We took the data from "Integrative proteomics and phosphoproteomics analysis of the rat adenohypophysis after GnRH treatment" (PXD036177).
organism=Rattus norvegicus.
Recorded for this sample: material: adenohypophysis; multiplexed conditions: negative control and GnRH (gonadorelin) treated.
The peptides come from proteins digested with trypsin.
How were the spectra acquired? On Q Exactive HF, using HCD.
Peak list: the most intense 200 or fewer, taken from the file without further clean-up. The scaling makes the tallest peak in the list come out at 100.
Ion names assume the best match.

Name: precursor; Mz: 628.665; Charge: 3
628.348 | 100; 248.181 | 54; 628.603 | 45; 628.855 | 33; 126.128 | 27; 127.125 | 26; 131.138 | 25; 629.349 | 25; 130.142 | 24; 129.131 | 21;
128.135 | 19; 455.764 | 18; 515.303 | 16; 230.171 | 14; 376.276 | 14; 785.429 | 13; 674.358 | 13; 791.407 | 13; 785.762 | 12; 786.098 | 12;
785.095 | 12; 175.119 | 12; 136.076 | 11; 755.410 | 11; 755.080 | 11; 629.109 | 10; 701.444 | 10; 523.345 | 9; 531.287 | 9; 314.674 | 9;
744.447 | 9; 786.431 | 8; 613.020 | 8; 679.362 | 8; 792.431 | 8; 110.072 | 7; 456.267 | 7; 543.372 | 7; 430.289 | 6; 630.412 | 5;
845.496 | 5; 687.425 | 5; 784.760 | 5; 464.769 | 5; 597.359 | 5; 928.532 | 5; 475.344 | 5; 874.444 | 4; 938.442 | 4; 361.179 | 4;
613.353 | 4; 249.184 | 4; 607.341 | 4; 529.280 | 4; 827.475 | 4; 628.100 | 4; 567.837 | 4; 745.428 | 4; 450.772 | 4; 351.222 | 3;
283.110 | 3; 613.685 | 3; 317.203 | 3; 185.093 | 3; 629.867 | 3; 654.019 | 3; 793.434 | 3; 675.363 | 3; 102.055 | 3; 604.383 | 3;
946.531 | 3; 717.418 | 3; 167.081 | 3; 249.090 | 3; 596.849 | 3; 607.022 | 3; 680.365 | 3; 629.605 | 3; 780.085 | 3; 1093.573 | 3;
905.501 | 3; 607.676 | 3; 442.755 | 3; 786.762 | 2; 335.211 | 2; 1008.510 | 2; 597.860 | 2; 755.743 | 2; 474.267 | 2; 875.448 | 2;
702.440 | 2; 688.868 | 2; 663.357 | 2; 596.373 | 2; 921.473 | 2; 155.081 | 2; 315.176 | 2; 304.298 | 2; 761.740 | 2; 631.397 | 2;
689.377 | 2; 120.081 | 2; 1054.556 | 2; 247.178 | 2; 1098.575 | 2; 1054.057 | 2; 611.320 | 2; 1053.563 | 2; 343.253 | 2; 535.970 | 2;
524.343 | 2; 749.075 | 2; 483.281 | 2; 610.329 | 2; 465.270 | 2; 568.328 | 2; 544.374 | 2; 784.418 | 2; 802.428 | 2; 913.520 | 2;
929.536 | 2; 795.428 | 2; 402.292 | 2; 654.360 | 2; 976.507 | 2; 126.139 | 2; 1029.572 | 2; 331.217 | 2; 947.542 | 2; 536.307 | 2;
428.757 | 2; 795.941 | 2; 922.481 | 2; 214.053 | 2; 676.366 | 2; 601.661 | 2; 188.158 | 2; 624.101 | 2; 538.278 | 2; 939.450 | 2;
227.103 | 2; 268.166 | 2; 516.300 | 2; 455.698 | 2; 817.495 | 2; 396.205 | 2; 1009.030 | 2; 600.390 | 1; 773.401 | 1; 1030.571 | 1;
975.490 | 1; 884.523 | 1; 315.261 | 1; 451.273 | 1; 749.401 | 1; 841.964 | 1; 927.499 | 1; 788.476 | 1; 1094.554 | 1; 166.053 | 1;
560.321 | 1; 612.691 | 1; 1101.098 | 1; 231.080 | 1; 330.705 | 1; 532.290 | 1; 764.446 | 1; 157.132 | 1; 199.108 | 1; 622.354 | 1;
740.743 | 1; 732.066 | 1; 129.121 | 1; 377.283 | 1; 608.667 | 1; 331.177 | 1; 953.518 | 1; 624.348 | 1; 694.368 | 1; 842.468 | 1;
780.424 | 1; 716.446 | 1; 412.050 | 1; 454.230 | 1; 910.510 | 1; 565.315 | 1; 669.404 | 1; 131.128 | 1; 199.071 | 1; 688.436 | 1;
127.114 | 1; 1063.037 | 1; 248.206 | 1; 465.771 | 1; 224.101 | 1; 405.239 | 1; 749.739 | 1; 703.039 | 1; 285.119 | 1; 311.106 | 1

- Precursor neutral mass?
  Using (m/z − 1.00728) × 3, the mass is 1882.973 Da.

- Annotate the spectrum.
  y1 = 175.119 | y3 = 361.179 | y4 = 474.267 | y5 = 531.287 | y6++ = 314.674 | y7 = 791.407 | y7++ = 396.205 | y8 = 938.442 | b1 = 331.217 | b2 = 430.289 | b3 = 543.372 | b4 = 630.412 | b5 = 687.425 | b6 = 744.447 | b7 = 845.496 | b8 = 946.531 | b9 = 1093.573 | y6-H2O = 610.329 | y6-NH3 = 611.320 | y7-H2O = 773.401 | y8-CH4SO = 874.444 | y9-CH4SO = 975.490 | b5-H2O = 669.404 | b7-H2O = 827.475 | b8-H2O = 928.532 | b9-CH4SO = 1029.572 | a2 = 402.292 | a7 = 817.495 | int. PGI = 268.166 | int. PGIAD = 454.230 | immonium Y = 136.076 | intact tag = 230.171 | reporter ion = 126.128 | reporter ion = 127.125 | reporter ion = 128.135 | reporter ion = 129.131 | reporter ion = 130.142 | reporter ion = 131.138 | y6++ isotope = 315.176 | y5 isotope = 532.290 | b3 isotope = 544.374 | y8-CH4SO isotope = 875.448 | b8-H2O isotope = 929.536 | y8 isotope = 939.450 | b8 isotope = 947.542 | b9-CH4SO isotope = 1030.571

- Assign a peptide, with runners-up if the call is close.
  {"(tmt)-TVLSGGTTM(ox)YPGIADR": 0.99}

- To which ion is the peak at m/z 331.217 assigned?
  Ion b1 is the peak at m/z 331.217: the first residue (T), charge 1+.

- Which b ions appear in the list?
  b1, b2, b3, b4, b5, b6, b7, b8 and b9.

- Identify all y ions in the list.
  y1, y3, y4, y5, y6, y7 and y8.

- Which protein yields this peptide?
  Actin, cytoplasmic 2 (Actg1, P63259), residues 297 to 312; number of other genes with the same peptide: 5.